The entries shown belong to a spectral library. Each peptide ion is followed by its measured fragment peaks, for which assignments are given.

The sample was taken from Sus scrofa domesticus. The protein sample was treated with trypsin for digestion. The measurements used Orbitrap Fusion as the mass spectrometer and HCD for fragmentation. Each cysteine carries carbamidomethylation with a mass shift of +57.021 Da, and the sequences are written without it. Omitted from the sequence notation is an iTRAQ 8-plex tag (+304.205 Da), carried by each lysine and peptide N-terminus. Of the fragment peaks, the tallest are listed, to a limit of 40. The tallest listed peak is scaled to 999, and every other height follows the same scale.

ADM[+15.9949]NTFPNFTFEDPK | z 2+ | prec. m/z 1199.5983
548.366/999 (y2)
491.272/325 (b2)
203.184/164
376.245/164 (b1)
451.312/159 (y1)
201.180/130
936.462/107 (b6-CH4SO)
221.195/105
219.190/99
688.352/93 (b4-CH4SO)
305.207/86 (cleaved tag)
141.094/84
908.475/83
143.101/81
205.190/76
1000.470/72 (b6)
789.399/72 (b5-CH4SO)
147.110/72
918.456/65
771.388/63
853.397/60 (b5)
223.200/56
972.471/49 (a6)
752.346/48 (b4)
547.367/47
851.357/43
574.309/43 (b3-CH4SO)
212.104/42
145.098/40
359.170/40 (internal-FPN)
745.381/40
159.104/39
892.446/37
530.354/36 (y2-H2O)
149.116/36
937.477/36
138.055/36
761.411/36
139.087/34
145.109/33
Confidence: very strong